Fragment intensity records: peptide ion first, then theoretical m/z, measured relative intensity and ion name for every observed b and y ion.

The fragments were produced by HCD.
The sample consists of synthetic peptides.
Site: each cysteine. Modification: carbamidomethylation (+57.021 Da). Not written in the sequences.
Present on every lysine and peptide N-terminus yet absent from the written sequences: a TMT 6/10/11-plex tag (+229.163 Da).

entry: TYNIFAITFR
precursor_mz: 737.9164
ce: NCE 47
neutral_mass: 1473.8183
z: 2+
peakList:
- [175.119, 0.53, "y1"]
- [322.187, 0.12, "y2"]
- [331.218, 0.32, "b1"]
- [423.235, 0.08, "y3"]
- [494.281, 0.25, "b2"]
- [536.319, 0.05, "y4"]
- [607.356, 0.08, "y5"]
- [608.324, 1.00, "b3"]
- [721.408, 0.53, "b4"]
- [754.425, 0.07, "y6"]
- [867.509, 0.05, "y7"]
- [868.477, 0.25, "b5"]
- [939.514, 0.11, "b6"]
- [981.552, 0.03, "y8"]
- [1144.615, 0.03, "y9"]

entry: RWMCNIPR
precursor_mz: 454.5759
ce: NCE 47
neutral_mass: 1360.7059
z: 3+
peakList:
- [175.119, 1.00, "y1"]
- [193.132, 0.04, "y3²⁺"]
- [193.639, 0.16, "b1²⁺"]
- [272.172, 0.59, "y2"]
- [286.679, 0.07, "b2²⁺"]
- [385.256, 0.10, "y3"]
- [386.271, 0.20, "b1"]
- [432.215, 0.10, "b4²⁺"]
- [489.236, 0.17, "b5²⁺"]
- [499.299, 0.15, "y4"]
- [659.329, 0.12, "y5"]
- [703.391, 0.05, "b3"]
- [790.370, 0.07, "y6"]

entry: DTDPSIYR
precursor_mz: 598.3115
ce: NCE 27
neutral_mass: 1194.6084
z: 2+
peakList:
- [175.119, 0.07, "y1"]
- [345.197, 0.04, "b1"]
- [561.272, 1.00, "b3"]
- [635.351, 0.95, "y5"]
- [745.357, 0.02, "b5"]
- [851.426, 0.02, "y7"]
- [858.441, 0.04, "b6"]
- [1021.504, 0.03, "b7"]

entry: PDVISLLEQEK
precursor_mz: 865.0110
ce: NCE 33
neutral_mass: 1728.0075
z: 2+
peakList:
- [376.276, 0.43, "y1"]
- [442.250, 1.00, "b2"]
- [505.318, 0.17, "y2"]
- [541.318, 0.47, "b3"]
- [633.377, 0.30, "y3"]
- [654.402, 0.37, "b4"]
- [741.434, 0.21, "b5"]
- [762.419, 0.22, "y4"]
- [854.518, 0.24, "b6"]
- [875.504, 0.27, "y5"]
- [967.603, 0.19, "b7"]
- [988.588, 0.11, "y6"]
- [1075.620, 0.30, "y7"]
- [1096.645, 0.14, "b8"]
- [1188.704, 0.17, "y8"]
- [1224.704, 0.06, "b9"]
- [1287.772, 0.20, "y9"]
- [1353.746, 0.07, "b10"]
- [1402.799, 0.02, "y10"]

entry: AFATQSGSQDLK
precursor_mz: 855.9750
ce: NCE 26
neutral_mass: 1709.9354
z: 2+
peakList:
- [301.207, 0.33, "b1"]
- [376.276, 0.35, "y1"]
- [448.276, 0.28, "b2"]
- [489.360, 1.00, "y2"]
- [519.313, 0.30, "b3"]
- [604.387, 0.10, "y3"]
- [620.361, 0.21, "b4"]
- [705.875, 0.04, "y11²⁺"]
- [732.445, 0.05, "y4"]
- [748.419, 0.25, "b5"]
- [819.477, 0.08, "y5"]
- [835.451, 0.21, "b6"]
- [876.499, 0.21, "y6"]
- [892.473, 0.05, "b7"]
- [963.531, 0.33, "y7"]
- [979.505, 0.05, "b8"]
- [1091.589, 0.17, "y8"]
- [1107.563, 0.07, "b9"]
- [1192.637, 0.29, "y9"]
- [1222.590, 0.80, "b10"]
- [1263.674, 0.24, "y10"]
- [1335.674, 0.17, "b11"]
- [1410.743, 0.25, "y11"]

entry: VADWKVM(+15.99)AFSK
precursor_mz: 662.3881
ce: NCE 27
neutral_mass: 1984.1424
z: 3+
peakList:
- [329.239, 0.29, "b1"]
- [463.308, 0.14, "y2"]
- [515.303, 1.00, "b3"]
- [529.824, 0.29, "b5²⁺"]
- [579.358, 0.29, "b6²⁺"]
- [681.413, 0.14, "y4"]
- [735.931, 1.00, "y8²⁺"]
- [828.963, 0.29, "y10²⁺"]

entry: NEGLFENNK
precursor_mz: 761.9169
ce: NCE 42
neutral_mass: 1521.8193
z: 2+
peakList:
- [344.213, 1.00, "b1"]
- [376.276, 0.58, "y1"]
- [473.256, 0.65, "b2"]
- [490.319, 0.32, "y2"]
- [530.277, 0.88, "b3"]
- [604.362, 0.31, "y3"]
- [643.361, 0.58, "b4"]
- [733.404, 0.18, "y4"]
- [790.430, 0.22, "b5"]
- [880.473, 0.15, "y5"]
- [919.472, 0.14, "b6"]
- [993.557, 0.03, "y6"]
- [1033.515, 0.10, "b7"]
- [1050.578, 0.08, "y7"]
- [1147.558, 0.04, "b8"]
- [1179.621, 0.03, "y8"]

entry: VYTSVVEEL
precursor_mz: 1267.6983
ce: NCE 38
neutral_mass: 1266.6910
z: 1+
peakList:
- [132.102, 0.02, "y1"]
- [329.239, 0.90, "b1"]
- [492.302, 0.62, "b2"]
- [593.350, 0.55, "b3"]
- [680.382, 1.00, "b4"]
- [779.450, 0.45, "b5"]
- [878.518, 0.22, "b6"]
- [1007.561, 0.12, "b7"]
- [1136.604, 0.04, "b8"]

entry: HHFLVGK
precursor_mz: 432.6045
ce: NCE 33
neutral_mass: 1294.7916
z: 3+
peakList:
- [252.648, 0.54, "b2²⁺"]
- [266.686, 0.01, "y3²⁺"]
- [326.182, 0.64, "b3²⁺"]
- [367.229, 0.41, "b1"]
- [376.276, 0.11, "y1"]
- [382.724, 0.18, "b4²⁺"]
- [432.258, 0.17, "b5²⁺"]
- [433.297, 1.00, "y2"]
- [504.288, 0.59, "b2"]
- [532.366, 0.66, "y3"]
- [645.450, 0.27, "y4"]
- [651.356, 0.09, "b3"]
- [764.440, 0.02, "b4"]
- [792.518, 0.04, "y5"]